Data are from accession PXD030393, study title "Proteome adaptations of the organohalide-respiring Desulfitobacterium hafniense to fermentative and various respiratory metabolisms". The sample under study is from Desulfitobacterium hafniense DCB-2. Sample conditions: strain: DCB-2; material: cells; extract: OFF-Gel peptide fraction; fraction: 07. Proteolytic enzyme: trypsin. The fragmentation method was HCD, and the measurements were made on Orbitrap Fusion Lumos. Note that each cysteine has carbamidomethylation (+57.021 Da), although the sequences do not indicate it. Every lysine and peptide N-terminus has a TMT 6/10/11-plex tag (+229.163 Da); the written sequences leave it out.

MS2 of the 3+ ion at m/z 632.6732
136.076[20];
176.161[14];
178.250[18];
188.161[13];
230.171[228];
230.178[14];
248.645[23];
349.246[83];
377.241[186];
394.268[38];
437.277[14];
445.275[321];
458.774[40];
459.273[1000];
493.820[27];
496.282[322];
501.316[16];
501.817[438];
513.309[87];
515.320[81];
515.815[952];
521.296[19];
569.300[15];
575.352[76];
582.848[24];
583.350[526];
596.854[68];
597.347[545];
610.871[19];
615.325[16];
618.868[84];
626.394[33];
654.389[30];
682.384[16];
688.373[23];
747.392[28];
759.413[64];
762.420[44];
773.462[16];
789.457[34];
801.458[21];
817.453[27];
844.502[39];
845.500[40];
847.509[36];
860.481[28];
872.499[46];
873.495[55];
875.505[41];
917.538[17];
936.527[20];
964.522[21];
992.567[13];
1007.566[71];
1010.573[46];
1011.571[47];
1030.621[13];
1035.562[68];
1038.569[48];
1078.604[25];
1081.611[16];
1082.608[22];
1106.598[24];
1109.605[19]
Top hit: YQPEIILM[Oxidation]GATAMGR
Estimated confidence: very low
Other possibilities: YQPEIILMGATAM[Oxidation]GR, very low
Labelled peaks (best match):
- 230.171: tag ion
- 747.392: b4
- 860.481: b5
- 136.076: imm(Y)
- 521.296: b2